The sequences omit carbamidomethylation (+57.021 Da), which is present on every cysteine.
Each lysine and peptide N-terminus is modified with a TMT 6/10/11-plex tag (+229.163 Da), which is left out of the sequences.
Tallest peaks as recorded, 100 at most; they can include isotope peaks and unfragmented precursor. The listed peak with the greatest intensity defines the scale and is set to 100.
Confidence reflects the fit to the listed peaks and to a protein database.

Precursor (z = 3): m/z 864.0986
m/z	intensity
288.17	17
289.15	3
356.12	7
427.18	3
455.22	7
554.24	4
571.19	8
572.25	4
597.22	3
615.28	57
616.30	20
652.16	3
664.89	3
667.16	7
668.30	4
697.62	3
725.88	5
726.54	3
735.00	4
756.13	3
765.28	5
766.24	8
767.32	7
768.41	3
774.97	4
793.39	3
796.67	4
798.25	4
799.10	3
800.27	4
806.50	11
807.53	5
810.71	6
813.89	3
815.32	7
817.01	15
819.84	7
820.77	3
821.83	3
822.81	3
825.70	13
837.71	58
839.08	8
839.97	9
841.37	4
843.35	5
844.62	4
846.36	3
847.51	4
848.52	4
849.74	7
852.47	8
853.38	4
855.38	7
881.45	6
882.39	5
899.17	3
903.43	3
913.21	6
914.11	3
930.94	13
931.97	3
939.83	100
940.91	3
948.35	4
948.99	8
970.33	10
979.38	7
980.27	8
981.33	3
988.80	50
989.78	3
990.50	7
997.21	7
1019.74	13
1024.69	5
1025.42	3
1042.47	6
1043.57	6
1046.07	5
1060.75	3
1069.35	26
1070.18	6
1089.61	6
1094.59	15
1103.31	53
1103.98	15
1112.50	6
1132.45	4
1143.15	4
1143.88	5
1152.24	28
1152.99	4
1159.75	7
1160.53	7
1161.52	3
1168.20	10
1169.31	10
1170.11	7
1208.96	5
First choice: GS[Phospho]VVNVNPTNTRPQSDTPEIR, 0.99
Modified residues: phosphorylation on S2 | Theoretical neutral mass: 2589.2751 Da | Intensity explained: 50% | Species: Homo sapiens
Explained peaks: y2 at 288.17; b2-H3PO4 at 356.12; b3-H3PO4 at 455.22; b4-H3PO4 at 554.24; y5 at 615.28; y5 isotope at 616.30; b4 at 652.16; b12-H3PO4^2 at 725.88; b5 at 766.24; y14^2 at 806.50; b7-H3PO4 at 881.45; b15^2 at 930.94; b16-H3PO4^2 at 939.83; y17^2 at 970.33; b16^2 at 988.80; y18^2 at 1019.74; y9 at 1042.47; y19^2 at 1069.35; b19-H3PO4^2 at 1103.31; y20-H3PO4^2 at 1103.98; b19^2 at 1152.24

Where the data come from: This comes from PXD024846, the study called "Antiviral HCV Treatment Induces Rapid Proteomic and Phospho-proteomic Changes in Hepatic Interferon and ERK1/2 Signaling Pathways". Species of origin: Homo sapiens. The sample: material: liver biopsy; clinical group: chronic hepatitis C virus infection; treatment: before and after direct-acting antiviral therapy mixed in TMT plex. These spectra were measured on Orbitrap Fusion. MS2 resolution: low (0.5 m/z tolerance).